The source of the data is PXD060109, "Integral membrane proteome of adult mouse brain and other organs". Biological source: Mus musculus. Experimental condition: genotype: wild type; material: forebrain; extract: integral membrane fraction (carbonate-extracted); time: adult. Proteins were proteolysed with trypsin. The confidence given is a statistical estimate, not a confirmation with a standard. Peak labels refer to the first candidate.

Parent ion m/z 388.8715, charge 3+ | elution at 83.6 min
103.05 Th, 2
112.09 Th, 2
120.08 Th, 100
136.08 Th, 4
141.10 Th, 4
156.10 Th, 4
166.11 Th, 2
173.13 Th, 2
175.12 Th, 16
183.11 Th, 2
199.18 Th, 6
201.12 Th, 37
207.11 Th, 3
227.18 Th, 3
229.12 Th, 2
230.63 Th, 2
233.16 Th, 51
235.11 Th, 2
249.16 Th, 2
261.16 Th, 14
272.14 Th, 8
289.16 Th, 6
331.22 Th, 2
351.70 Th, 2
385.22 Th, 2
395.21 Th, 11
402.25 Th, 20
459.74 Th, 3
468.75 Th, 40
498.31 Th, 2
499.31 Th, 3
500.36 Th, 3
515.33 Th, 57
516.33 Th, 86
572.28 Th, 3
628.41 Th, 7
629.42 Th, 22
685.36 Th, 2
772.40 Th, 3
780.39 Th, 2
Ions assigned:
175.12: y1
331.22: y2
166.11: y2 2+
230.63: y3 2+
351.70: y5 2+
395.21: y6 2+
468.75: y7 2+
229.12: b2
572.28: y4-NH3
685.36: y5-NH3
772.40: y6-NH3
459.74: y7-H2O 2+
201.12: a2
207.11: internal-FS-CO
233.16: internal-IF-CO
235.11: internal-FS
261.16: internal-IF
112.09: immonium R-NH3
120.08: immonium F
Best match: DIFSLEERR
Certainty: 99%
Molecular formula: C50H81N15O17
Theoretical neutral mass: 1163.5935 Da
Mass error: -0.7 ppm
Intensity explained: 55%
Cleavages seen: 6 of 8
Protein: Sodium/potassium/calcium exchanger 2 (Slc24a2, Q8BUN9)
Residues: 124-132
Protein's organism: Mus musculus
Residues the ladder does not order: D1-I2, L5-E6